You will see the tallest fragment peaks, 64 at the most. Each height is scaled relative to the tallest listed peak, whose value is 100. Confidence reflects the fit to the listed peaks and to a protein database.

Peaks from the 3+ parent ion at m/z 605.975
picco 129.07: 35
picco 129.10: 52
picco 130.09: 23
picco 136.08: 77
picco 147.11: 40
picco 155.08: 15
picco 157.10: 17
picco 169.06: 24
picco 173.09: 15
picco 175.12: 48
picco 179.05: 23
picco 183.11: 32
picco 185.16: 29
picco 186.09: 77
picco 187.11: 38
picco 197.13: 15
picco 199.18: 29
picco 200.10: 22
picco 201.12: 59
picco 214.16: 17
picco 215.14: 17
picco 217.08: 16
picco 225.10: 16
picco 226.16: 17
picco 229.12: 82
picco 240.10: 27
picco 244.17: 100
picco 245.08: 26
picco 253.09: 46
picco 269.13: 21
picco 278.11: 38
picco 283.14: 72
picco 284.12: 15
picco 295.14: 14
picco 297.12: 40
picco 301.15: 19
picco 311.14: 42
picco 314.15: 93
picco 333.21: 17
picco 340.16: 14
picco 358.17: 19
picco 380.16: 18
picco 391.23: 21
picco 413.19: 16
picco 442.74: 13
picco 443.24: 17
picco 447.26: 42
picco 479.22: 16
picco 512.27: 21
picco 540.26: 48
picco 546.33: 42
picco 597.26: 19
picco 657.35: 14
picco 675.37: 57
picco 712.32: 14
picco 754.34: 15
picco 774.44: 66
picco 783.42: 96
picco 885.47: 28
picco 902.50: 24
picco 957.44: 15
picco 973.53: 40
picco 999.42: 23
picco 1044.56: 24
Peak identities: [(147.11, "y1 +K"), (333.21, "y2 +K[+58.0055]"), (447.26, "y3 +N"), (546.33, "y4 +V"), (675.37, "y5 +E"), (774.44, "y6 +V"), (902.50, "y7 +Q"), (973.53, "y8 +A"), (1044.56, "y9 +A"), (229.12, "b2 +LD"), (358.17, "b3 +E"), (129.10, "y1-H2O"), (130.09, "y1-NH3"), (657.35, "y5-H2O"), (885.47, "y7-NH3"), (442.74, "y7-H2O++"), (443.24, "y7-NH3++"), (754.34, "b8-H2O"), (201.12, "a2"), (186.09, "int(GGA)"), (301.15, "int(GATA)"), (314.15, "int(QGGA)")]
Shortlist:
  LDEQGGATAAQVEVNK[+58.0055]K (75%)

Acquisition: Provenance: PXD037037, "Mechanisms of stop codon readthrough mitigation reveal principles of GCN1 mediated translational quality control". The study's record names Caenorhabditis elegans and Homo sapiens. Peptides were generated by digestion with trypsin. MS/MS on Q Exactive HF, fragmentation by HCD.